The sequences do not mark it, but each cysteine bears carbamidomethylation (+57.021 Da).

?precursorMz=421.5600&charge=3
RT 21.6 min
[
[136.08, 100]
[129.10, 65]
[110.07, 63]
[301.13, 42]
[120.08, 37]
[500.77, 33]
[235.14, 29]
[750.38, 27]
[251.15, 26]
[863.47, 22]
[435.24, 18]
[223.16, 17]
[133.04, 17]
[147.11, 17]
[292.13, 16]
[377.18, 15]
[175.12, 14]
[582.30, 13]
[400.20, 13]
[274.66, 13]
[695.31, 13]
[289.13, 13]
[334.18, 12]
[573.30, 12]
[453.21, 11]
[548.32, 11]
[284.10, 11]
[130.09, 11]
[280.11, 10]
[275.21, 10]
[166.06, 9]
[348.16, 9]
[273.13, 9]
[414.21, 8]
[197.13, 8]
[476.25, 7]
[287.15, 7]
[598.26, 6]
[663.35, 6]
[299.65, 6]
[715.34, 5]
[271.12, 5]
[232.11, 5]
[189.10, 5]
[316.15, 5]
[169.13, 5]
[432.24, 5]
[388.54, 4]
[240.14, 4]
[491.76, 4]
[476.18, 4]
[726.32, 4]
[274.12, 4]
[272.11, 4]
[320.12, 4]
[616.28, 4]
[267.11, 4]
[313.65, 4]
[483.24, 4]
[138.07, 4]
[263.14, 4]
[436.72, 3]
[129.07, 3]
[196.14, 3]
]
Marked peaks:
- Imm-Y, 136.08
- y1-H2O, 129.10
- Imm-H, 110.07
- int. YH, 301.13
- y8²⁺, 500.77
- a2, 235.14
- y6, 750.38
- int. HL, 251.15
- y7, 863.47
- y3, 435.24
- int. HL-CO, 223.16
- Imm-C(cam), 133.04
- y1, 147.11
- y9²⁺, 582.30
- b3, 400.20
- y4²⁺, 274.66
- int. CK, 289.13
- y8³⁺, 334.18
- y9-H2O²⁺, 573.30
- int. HLSD, 453.21
- y4, 548.32
- y1-NH3, 130.09
- y2, 275.21
- int. YH-CO, 273.13
- int. YHL, 414.21
- y5, 663.35
- b6, 715.34
- int. LSD, 316.15
- y7²⁺, 432.24
- y9³⁺, 388.54
- y8-H2O²⁺, 491.76
- int. SDLC, 476.18
- int. LC, 274.12
- b2, 263.14
Peptide: VYHLSDLCKK
Match probability: 90%
Chemical formula: C56H91N15O16S
Theoretical neutral mass: 1261.6489 Da
Precursor error: +7.3 ppm
Cleavages seen: 9 of 9
Protein match: Immunoglobulin J chain (JCHAIN, P01591)
Position in protein: 84-93
Protein's organism: Homo sapiens
Observed mass: 1261.658 Da
Order not shown by the fragments: none

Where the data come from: Material from Homo sapiens was analysed. Sample conditions: material: urine; clinical group: healthy; extract: protein fraction (ultrafiltration retentate, digested); fraction: fraction 7-9; method: LC-MS/MS, Q Exactive. Ion dissociation was performed by HCD.